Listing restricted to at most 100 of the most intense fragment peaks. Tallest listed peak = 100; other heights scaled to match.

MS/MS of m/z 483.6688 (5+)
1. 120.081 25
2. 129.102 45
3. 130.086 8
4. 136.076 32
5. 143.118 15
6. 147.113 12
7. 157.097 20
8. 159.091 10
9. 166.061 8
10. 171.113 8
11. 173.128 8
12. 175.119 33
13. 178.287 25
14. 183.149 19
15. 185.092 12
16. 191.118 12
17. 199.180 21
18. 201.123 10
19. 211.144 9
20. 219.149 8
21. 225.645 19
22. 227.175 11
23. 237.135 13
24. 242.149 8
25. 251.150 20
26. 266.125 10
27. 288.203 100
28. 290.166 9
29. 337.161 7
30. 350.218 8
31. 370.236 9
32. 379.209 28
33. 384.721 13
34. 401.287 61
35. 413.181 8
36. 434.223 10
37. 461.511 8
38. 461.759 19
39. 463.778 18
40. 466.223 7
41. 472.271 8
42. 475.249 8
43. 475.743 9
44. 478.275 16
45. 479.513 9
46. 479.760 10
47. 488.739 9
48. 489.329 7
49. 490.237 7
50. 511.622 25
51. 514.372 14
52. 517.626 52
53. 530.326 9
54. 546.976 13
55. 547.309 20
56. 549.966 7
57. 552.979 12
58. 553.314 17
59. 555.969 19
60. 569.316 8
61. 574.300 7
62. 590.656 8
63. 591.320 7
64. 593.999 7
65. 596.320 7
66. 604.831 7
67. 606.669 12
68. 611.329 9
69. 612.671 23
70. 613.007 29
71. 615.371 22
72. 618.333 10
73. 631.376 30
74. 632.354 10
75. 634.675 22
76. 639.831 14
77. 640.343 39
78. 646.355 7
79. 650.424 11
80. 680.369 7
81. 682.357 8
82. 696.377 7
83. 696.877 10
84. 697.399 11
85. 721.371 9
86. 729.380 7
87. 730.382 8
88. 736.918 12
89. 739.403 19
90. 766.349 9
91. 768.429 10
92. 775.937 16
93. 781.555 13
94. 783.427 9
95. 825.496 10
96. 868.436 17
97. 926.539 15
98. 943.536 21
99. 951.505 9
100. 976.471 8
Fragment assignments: 175.119 -> y(1) +R; 288.203 -> y(2) +L; 530.326 -> y(4) +LE; 631.376 -> y(5) +T; 768.429 -> y(6) +H; 384.721 -> y(6) 2+; 775.937 -> y(13) 2+; 517.626 -> y(13) 3+; 555.969 -> y(14) 3+ +D; 612.671 -> y(16) 3+ +GL; 646.355 -> y(17) 3+ +T; 251.150 -> b(2) +IH; 379.209 -> b(3) +Q; 478.275 -> b(4) +V; 290.166 -> b(5) 2+ +T; 680.369 -> b(12) 2+; 618.333 -> b(6)-H2O; 613.007 -> y(16) 3+ isotope
Suggested sequence: IHQVTGLDPERLSSLHTLELR - 0.99
Molecular formula: C105H176N32O33
Theoretical neutral mass: 2413.3078 Da
Explained intensity: 28%
Protein: Leucine-rich repeat-containing protein 23 (Lrrc23, O35125)
Residues the ladder does not order: I1-H2, G6-L7, P9-L12, S13-L15, L18-E19

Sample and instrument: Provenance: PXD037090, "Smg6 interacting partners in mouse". The sample was obtained from Mus musculus. Experimental condition: material: chromatoid body from testis; genotype: Smg6 germ-cell conditional knockout (Ngn3-Cre); extract: DDX4 immunoprecipitation (chromatoid body isolation). The digesting enzyme was trypsin. Instrument and fragmentation method: LTQ Orbitrap Elite, HCD.